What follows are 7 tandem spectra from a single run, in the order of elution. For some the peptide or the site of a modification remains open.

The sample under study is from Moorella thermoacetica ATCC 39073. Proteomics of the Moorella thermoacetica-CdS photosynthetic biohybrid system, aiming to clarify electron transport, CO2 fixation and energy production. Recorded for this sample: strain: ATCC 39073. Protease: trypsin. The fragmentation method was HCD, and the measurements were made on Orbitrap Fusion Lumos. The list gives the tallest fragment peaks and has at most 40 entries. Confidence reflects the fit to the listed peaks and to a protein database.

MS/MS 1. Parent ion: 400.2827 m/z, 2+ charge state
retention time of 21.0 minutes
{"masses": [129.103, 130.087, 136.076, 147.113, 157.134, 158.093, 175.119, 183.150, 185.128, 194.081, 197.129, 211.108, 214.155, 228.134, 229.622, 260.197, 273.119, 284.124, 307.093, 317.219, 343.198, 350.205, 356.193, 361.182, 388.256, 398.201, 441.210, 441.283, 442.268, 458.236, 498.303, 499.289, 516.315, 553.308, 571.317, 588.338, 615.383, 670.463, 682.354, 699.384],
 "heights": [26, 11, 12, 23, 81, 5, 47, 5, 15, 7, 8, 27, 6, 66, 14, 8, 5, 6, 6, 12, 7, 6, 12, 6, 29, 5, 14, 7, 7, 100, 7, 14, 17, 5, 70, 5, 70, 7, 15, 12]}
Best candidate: KVVIALR with an M+1 precursor
ID confidence: 0.45
Peak identities: 175.119 is y1, 670.463 is y6, 158.093 is y1-NH3

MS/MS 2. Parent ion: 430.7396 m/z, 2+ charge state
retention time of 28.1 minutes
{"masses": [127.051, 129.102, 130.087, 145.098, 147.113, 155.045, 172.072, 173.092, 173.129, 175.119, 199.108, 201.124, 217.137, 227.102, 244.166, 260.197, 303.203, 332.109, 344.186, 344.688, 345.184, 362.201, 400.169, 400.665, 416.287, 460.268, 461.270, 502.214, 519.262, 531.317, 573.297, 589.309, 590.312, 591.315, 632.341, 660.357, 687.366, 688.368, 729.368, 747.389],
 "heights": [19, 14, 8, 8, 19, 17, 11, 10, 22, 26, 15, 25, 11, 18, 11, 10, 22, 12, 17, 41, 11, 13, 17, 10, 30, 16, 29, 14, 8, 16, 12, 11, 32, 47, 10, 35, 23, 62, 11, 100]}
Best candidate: LSEDLGVK
ID confidence: 0.99
Precursor error: -0.5 ppm
Intensity explained: 36%
Order not fixed by the main ion series: G6-V7
Peak identities: 147.113 is y1, 303.203 is y3, 416.287 is y4, 531.317 is y5, 660.357 is y6, 747.389 is y7, 201.124 is b2, 129.102 is y1-H2O, 130.087 is y1-NH3, 173.129 is a2, 332.109 is int SED

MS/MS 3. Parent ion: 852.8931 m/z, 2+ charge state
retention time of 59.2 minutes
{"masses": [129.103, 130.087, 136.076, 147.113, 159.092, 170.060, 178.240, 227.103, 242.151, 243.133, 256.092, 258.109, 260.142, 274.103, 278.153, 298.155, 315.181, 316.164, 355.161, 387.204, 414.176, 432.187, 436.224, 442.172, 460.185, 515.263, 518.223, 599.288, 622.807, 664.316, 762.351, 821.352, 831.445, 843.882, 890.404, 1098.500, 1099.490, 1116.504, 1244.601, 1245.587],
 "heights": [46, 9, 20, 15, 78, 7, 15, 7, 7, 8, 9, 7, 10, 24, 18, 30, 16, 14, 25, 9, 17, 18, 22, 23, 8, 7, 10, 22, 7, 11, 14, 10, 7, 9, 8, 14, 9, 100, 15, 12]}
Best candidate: N(deam)GTWKPEQYYGTMK with an M+1 precursor
ID confidence: 0.90
Intensity explained: 79%
Order not fixed by the main ion series: N1-T3, P6-E7, G11-T12
Peak identities: 147.113 is y1, 278.153 is y2, 436.224 is y4, 599.288 is y5, 762.351 is y6, 890.404 is y7, 1116.504 is y9, 1244.601 is y10, 622.807 is y10^2, 274.103 is b3, 460.185 is b4, 129.103 is y1-H2O, 130.087 is y1-NH3, 260.142 is y2-H2O, 1098.500 is y9-H2O, 1099.490 is y9-NH3, 256.092 is b3-H2O, 442.172 is b4-H2O, 432.187 is a4, 843.882 is precursor-NH3^2, 227.103 is int PE, 258.109 is int EQ, 315.181 is int WK, 355.161 is int PEQ, 518.223 is int PEQY, 136.076 is imm Y, 159.092 is imm W

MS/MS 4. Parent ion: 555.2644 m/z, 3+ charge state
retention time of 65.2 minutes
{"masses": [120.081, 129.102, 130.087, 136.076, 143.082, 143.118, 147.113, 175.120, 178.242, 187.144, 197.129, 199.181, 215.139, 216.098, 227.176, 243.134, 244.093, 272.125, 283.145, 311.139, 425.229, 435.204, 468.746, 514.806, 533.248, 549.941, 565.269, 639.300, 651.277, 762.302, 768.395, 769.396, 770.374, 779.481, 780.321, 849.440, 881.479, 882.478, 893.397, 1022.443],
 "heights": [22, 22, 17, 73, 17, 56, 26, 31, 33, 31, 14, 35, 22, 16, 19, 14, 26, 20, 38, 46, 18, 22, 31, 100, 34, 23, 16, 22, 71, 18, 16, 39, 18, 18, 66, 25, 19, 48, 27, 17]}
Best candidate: AAELAGQELESEMER with an M+1 precursor
ID confidence: 0.99
Intensity explained: 25%
Order not fixed by the main ion series: L4-Q7, S11-E12, M13-E14
Peak identities: 175.120 is y1, 435.204 is y3, 651.277 is y5, 780.321 is y6, 893.397 is y7, 1022.443 is y8, 143.082 is b2, 272.125 is b3, 770.374 is b8, 762.302 is y6-H2O

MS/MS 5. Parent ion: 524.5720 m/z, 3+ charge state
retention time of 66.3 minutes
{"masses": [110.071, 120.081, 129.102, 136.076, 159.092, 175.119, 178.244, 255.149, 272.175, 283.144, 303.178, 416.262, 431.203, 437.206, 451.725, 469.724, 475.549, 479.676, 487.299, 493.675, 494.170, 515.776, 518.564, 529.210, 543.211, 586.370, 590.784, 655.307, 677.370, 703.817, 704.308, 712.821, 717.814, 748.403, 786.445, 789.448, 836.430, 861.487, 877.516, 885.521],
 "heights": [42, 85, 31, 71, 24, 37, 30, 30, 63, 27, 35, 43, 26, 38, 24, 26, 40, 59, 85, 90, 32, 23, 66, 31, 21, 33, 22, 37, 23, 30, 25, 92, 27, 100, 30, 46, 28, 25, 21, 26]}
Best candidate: FDELEGQEVALAGR with a calcium ion in place of two protons (+37.947 Da) (unlocalised)
ID confidence: 0.90
Peak identities: 175.119 is y1, 303.178 is y3, 416.262 is y4, 487.299 is y5, 586.370 is y6, 469.724 is y9^2, 590.784 is y11^2, 655.307 is y12^2, 437.206 is y12^3, 712.821 is y13^2, 475.549 is y13^3, 703.817 is y13-H2O^2, 704.308 is y13-NH3^2, 518.564 is precursor-H2O^3, 120.081 is imm F

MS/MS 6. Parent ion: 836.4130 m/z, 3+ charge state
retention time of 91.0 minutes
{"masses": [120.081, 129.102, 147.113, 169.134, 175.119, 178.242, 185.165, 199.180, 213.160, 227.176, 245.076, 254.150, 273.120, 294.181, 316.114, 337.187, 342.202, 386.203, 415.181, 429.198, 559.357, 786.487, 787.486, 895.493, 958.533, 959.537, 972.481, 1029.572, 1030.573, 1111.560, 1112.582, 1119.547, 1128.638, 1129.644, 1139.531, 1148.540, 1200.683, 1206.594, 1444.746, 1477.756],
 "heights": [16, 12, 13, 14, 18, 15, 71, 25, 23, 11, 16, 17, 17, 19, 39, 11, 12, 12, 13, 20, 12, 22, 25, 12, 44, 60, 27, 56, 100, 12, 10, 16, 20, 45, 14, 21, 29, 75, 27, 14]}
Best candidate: LVSGQLVDSSGTTITDSNISTVFK + a calcium ion in place of two protons (+37.947 Da) (site open)
ID confidence: 0.40
Peak identities: 147.113 is y1, 294.181 is y2, 895.493 is y8, 1111.560 is y10, 213.160 is b2, 129.102 is y1-H2O, 1139.531 is y22-NH3^2, 185.165 is a2, 120.081 is imm F

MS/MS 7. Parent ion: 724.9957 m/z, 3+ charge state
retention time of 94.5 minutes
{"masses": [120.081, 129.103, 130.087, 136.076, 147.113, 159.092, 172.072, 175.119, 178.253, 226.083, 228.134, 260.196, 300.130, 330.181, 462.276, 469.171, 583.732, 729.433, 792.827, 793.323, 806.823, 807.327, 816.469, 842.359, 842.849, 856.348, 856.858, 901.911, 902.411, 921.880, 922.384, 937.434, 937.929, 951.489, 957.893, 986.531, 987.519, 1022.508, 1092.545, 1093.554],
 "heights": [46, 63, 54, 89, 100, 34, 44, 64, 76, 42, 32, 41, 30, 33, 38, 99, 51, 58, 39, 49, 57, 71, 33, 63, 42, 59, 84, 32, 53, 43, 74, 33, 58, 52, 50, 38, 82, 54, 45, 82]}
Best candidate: GNQADIQGDAWYSPAVMALK and a calcium ion in place of two protons (+37.947 Da), position not fixed by the fragments
ID confidence: 0.40
Peak identities: 147.113 is y1, 260.196 is y2, 462.276 is y4, 729.433 is y7, 816.469 is y8, 901.911 is y16^2, 937.434 is y17^2, 172.072 is b2, 300.130 is b3, 129.103 is y1-H2O, 130.087 is y1-NH3, 469.171 is b5-NH3, 136.076 is imm Y, 159.092 is imm W, 902.411 is y16^2 isotope, 937.929 is y17^2 isotope